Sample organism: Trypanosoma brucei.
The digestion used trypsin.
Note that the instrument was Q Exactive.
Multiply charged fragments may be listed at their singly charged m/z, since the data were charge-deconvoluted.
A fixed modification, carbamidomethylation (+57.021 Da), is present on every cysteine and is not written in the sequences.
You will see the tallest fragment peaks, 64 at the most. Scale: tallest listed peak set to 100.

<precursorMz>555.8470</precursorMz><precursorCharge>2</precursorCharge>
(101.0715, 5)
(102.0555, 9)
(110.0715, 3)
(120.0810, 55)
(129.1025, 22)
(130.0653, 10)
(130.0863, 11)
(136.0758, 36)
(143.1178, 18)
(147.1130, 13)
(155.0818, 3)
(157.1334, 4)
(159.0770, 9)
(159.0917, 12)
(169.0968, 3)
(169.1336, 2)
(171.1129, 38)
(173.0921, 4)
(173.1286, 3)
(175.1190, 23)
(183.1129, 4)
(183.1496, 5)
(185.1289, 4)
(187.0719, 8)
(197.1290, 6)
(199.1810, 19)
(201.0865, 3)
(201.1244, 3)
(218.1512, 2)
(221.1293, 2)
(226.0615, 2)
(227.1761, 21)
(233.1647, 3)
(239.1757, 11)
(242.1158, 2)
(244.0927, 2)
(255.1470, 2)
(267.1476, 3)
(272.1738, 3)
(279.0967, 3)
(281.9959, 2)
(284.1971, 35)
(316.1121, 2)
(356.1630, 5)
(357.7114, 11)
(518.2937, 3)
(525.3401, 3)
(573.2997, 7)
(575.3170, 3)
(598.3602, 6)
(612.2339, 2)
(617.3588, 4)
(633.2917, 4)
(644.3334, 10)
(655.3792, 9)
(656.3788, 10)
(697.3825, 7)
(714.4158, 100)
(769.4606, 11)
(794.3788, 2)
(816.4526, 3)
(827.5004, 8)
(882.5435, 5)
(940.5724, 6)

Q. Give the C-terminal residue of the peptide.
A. It is arginine (R).

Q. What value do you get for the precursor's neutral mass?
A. In daltons, 1109.679, from (m/z − 1.00728) × 2.

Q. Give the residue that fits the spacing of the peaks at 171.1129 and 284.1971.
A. Gap of 113.0842 observed, consistent with residue mass 113.0841 for leucine or isoleucine (L/I).

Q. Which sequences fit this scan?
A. VALLPVTLER
Match confidence: secure, 99%
Other possibilities: nothing close

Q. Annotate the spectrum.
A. 714.4158 = y6; 171.1129 = b2; 284.1971 = b3; 175.1190 = y1; 143.1178 = a2; 357.7114 = y6^2+; 102.0555 = Imm-E; 827.5004 = y7; 697.3825 = y6-17; 617.3588 = y5; 518.2937 = y4

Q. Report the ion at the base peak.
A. The peak at m/z 714.4158 belongs to y6, i.e. the last 6 residues (PVTLER), charge 1+.

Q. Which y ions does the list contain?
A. y1, y4, y5, y6 and y7.

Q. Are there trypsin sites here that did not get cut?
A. No, none.

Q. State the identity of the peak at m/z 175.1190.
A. You are looking at y1 at m/z 175.1190, which corresponds to the last residue (R), charge 1+.